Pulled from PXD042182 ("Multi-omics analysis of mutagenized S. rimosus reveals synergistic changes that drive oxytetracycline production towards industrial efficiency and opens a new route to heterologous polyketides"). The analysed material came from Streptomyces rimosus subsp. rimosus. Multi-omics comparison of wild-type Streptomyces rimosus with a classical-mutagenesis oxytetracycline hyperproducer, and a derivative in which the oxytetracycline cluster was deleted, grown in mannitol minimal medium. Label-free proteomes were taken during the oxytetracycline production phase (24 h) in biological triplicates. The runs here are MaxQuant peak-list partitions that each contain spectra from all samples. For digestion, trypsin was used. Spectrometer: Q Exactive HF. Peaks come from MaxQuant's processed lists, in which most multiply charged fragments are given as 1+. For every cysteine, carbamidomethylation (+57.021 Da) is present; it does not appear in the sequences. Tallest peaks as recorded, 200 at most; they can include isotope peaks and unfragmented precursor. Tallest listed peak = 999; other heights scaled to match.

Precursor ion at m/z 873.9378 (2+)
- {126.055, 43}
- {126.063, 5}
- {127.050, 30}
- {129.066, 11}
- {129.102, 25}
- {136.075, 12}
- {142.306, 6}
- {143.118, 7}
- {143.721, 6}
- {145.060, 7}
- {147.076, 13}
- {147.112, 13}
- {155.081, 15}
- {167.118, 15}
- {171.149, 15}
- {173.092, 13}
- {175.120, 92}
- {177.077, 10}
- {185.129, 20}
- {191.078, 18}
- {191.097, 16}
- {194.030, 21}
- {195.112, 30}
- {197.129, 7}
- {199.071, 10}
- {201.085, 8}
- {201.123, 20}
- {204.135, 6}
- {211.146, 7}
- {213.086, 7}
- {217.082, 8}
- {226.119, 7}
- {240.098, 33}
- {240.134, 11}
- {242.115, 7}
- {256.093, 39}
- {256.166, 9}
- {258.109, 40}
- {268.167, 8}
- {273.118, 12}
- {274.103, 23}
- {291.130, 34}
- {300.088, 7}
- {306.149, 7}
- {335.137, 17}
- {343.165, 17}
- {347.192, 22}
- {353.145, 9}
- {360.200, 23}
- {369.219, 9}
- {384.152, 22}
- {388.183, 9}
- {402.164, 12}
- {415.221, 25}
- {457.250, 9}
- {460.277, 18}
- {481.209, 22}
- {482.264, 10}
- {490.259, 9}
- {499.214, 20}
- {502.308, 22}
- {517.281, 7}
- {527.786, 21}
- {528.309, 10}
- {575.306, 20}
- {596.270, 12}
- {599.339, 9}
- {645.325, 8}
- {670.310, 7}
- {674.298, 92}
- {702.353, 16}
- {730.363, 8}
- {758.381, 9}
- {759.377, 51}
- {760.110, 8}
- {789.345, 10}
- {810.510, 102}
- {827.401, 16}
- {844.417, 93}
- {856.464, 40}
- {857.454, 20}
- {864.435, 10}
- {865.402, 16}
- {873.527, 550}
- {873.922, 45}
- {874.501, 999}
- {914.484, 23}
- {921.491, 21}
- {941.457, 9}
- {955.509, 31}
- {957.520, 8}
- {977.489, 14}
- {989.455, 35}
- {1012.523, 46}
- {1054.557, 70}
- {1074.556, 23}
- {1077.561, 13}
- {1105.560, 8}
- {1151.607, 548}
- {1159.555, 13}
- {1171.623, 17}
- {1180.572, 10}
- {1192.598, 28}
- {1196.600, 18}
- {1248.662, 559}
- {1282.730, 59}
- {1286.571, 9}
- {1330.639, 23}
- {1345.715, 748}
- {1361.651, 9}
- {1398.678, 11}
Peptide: GSEQPPPPLPQETVDR (almost certain)
Mods: none | Chemical formula: C75H119N21O27 | Calculated mass: 1745.8584 Da | Error: +1.5 ppm | Explained intensity: 46% | Protein match: Phosphoribosylaminoimidazole-succinocarboxamide synthase (purC, A0ABY3Z2Z7) | Location: 267-282 | Taxon: Streptomyces rimosus | Observed mass: 1745.861 Da | Residues the ladder does not order: G1-S2, P8-L9, P10-E12, T13-D15
Ion assignments:
- 127.050: b2-18
- 145.060: b2
- 167.118: int(PP-28)
- 175.120: y1
- 195.112: int(PP)
- 199.071: int(SE-18)
- 201.123: int(TV)
- 211.146: int(PL)
- 217.082: int(SE)
- 226.119: int(QP)
- 240.098: int(EQ-18)
- 256.093: b3-18
- 258.109: int(EQ)
- 273.118: y2-17
- 274.103: b3
- 384.152: b4-18
- 402.164: b4
- 481.209: b5-18
- 490.259: y4
- 499.214: b5
- 527.786: y9(2+)
- 596.270: b6
- 670.310: int(PQETVD)
- 827.401: y7-17
- 844.417: y7
- 1054.557: y9
- 1151.607: y10
- 1248.662: y11
- 1345.715: y12